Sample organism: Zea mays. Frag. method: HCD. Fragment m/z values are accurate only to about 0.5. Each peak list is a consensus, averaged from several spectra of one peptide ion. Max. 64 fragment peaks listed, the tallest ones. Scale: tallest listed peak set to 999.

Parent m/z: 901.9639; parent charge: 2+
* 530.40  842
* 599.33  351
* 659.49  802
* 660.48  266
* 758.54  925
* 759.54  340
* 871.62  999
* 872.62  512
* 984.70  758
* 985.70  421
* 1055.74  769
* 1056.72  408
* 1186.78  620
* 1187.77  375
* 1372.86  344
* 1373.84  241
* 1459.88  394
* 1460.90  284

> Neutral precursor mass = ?
That works out to 1801.913 Da: (m/z − 1.00728) × 2.

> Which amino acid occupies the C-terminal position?
Lysine, written K.

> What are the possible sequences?
EDVSGEMALLVEGLGVGK
Confidence: almost certain, 99%

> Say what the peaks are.
y6+ (530.40), y7+ (659.49), y8+ (758.54), y9+ (871.62), y10+ (984.70), y11+ (1055.74), y12+ (1186.78), y14+ (1372.86), y15+ (1459.88), b6-H2O+ (599.33), y7+ M+1 (660.48), y8+ M+1 (759.54), y9+ M+1 (872.62), y10+ M+1 (985.70), y11+ M+1 (1056.72), y12+ M+1 (1187.77), y14+ M+1 (1373.84), y15+ M+1 (1460.90)

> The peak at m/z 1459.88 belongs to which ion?
At m/z 1459.88 the ion is y15+, which denotes the last 15 residues (SGEMALLVEGLGVGK), charge 1+.

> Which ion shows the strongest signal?
The peak at m/z 871.62 belongs to y9+, i.e. the last 9 residues (LVEGLGVGK), charge 1+.

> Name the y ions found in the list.
y6, y7, y8, y9, y10, y11, y12, y14 and y15.